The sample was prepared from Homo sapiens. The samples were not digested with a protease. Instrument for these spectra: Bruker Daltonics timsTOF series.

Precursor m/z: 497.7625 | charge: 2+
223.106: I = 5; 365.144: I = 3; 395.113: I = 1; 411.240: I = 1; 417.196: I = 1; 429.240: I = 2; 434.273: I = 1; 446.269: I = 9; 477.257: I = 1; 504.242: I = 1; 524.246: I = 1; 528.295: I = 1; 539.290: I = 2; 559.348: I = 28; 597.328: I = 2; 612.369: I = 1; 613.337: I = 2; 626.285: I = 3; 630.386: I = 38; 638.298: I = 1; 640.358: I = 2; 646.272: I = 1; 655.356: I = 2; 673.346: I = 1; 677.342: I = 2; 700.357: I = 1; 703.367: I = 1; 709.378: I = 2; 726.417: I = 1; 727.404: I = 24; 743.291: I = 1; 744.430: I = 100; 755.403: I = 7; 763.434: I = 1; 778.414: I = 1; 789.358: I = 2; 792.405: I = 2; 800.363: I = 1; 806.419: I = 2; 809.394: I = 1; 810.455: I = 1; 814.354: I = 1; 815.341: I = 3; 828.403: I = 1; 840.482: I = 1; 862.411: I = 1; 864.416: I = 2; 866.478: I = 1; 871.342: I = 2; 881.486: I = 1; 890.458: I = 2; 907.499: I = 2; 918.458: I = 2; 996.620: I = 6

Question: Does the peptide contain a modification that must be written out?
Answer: Modifications to report: none.

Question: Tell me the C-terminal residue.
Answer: Residue: leucine or isoleucine (L/I).

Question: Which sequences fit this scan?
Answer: SYNAIRTGL
Match confidence: very strong, 99%
Alternatives: none

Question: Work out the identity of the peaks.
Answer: [(446.269, "y(4)"), (559.348, "y(5)"), (630.386, "y(6)"), (744.430, "y(7)"), (907.499, "y(8)"), (365.144, "b(3)"), (806.419, "b(7)"), (429.240, "y(4)-NH3"), (612.369, "y(6)-H2O"), (726.417, "y(7)-H2O"), (727.404, "y(7)-NH3"), (890.458, "y(8)-NH3"), (223.106, "a(2)"), (778.414, "a(7)")]